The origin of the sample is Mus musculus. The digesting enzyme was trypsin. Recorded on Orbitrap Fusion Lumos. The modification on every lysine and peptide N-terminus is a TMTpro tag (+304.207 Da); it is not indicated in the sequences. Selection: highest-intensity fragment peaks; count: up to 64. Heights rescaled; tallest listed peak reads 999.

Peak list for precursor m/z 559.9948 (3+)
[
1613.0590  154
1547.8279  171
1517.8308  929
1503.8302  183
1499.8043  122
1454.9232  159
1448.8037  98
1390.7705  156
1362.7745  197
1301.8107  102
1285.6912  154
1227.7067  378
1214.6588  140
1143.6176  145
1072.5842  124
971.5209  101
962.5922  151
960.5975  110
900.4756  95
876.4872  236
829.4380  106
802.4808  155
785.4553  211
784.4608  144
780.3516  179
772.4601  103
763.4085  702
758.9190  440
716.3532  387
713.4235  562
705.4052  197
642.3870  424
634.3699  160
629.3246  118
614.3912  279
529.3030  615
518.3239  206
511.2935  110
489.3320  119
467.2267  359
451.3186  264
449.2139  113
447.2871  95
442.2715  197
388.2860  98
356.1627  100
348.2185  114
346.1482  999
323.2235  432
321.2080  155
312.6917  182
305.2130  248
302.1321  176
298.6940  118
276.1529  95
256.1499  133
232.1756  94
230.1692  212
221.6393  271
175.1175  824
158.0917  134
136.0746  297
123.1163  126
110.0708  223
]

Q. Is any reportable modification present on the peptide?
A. No, none.

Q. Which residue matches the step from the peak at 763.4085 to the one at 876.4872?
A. The residue mass of leucine or isoleucine (L/I) is 113.0841, which matches the gap of 113.0787.

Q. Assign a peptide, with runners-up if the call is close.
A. {"AAAAGRIPTNYLR": "high"}

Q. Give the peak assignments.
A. 136.0746 immonium Y | 158.0917 y1-17 | 175.1175 y1 | 305.2130 intact tag | 447.2871 b2 | 518.3239 b3 | 763.4085 y6 | 785.4553 b6-17 | 802.4808 b6 | 876.4872 y7 | 1072.5842 y9-17 | 1143.6176 y10-17 | 1214.6588 y11-17 | 1227.7067 b10 | 1285.6912 y12-17 | 1362.7745 a11 | 1390.7705 b11

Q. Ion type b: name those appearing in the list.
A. b2, b3, b6, b10 and b11.

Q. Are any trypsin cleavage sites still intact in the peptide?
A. 1, located after R6.

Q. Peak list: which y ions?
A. y1, y6 and y7.

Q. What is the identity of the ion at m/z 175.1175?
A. Ion y1 is the peak at m/z 175.1175: the last residue (R), charge 1+.